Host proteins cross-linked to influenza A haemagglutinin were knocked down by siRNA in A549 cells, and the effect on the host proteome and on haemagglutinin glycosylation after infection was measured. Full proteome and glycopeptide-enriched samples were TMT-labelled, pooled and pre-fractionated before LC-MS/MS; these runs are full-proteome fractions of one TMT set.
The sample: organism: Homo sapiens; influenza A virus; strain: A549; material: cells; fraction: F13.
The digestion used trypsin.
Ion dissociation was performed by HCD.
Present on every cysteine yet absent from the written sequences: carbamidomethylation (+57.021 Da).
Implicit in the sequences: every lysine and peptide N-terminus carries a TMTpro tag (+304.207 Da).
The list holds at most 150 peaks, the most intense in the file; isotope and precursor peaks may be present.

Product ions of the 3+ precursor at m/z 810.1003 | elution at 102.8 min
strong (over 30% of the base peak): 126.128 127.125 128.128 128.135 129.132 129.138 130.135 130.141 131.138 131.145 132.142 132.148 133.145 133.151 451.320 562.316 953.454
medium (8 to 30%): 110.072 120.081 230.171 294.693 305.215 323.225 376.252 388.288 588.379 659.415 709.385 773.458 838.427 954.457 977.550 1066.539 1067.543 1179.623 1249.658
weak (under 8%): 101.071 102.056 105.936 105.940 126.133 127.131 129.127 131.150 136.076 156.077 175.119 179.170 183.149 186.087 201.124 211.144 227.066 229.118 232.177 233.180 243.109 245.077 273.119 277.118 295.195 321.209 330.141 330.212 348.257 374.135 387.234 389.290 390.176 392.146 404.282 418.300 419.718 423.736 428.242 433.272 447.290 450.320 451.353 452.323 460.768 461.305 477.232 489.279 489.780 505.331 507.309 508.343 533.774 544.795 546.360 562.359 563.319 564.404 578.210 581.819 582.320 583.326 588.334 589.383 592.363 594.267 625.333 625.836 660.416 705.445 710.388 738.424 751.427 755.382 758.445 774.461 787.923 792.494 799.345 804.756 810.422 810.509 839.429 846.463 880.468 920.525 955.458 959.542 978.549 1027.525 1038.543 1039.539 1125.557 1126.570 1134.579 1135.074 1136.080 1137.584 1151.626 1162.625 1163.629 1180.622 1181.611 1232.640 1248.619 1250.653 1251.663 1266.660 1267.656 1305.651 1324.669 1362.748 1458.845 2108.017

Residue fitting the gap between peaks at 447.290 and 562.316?
The spacing comes out at 115.026. That corresponds to aspartate (D), residue mass 115.027.

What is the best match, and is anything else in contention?
AADFEDLLSGQGFNAHK
Confidence in the match: firm

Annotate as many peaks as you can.
- 101.071: imm. Q
- 102.056: imm. E
- 110.072: imm. H
- 120.081: imm. F
- 126.128: reporter
- 126.133: reporter
- 127.125: reporter
- 127.131: reporter
- 128.128: reporter
- 128.135: reporter
- 129.127: reporter
- 129.132: reporter
- 129.138: reporter
- 130.135: reporter
- 130.141: reporter
- 131.138: reporter
- 131.145: reporter
- 131.150: reporter
- 132.142: reporter
- 132.148: reporter
- 133.145: reporter
- 133.151: reporter
- 186.087: int(GQ)
- 201.124: int(LS)
- 227.066: int(ED-H2O)
- 229.118: int(DL)
- 243.109: int(GQG)
- 245.077: int(ED)
- 273.119: int(SGQ)
- 277.118: int(FE)
- 294.693: y2++
- 295.195: y2++ M+1
- 305.215: tag ion
- 330.141: int(SGQG)
- 330.212: y3++
- 348.257: a1
- 374.135: int(DFE-H2O)
- 376.252: b1
- 387.234: y4++
- 390.176: int(GQGF)
- 392.146: int(DFE)
- 447.290: b2
- 451.320: y1
- 452.323: y1 M+1
- 460.768: y5++
- 489.279: y6++
- 489.780: y6++ M+1
- 544.795: y7-NH3++
- 562.316: b3
- 563.319: b3 M+1
- 581.819: y8++
- 582.320: y8++ M+1
- 588.379: y2
- 589.383: y2 M+1
- 625.333: y9++
- 625.836: y9++ M+1
- 659.415: y3
- 660.416: y3 M+1
- 709.385: b4
- 710.388: b4 M+1
- 738.424: y11++
- 773.458: y4
- 774.461: y4 M+1
- 838.427: b5
- 839.429: b5 M+1
- 920.525: y5
- 953.454: b6
- 954.457: b6 M+1
- 955.458: b6 M+2
- 977.550: y6
- 978.549: y6 M+1
- 1038.543: a7
- 1039.539: a7 M+1
- 1066.539: b7
- 1067.543: b7 M+1
- 1151.626: a8
- 1162.625: y8
- 1163.629: y8 M+1
- 1179.623: b8
- 1180.622: b8 M+1
- 1232.640: y9-NH3
- 1249.658: y9
- 1250.653: y9 M+1
- 1251.663: y9 M+2
- 1266.660: b9
- 1267.656: b9 M+1
- 1362.748: y10

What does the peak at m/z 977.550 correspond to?
The annotation at m/z 977.550 is y6, which stands for the last 6 residues (GFNAHK), charge 1+.

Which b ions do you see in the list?
b1, b2, b3, b4, b5, b6, b7, b8 and b9.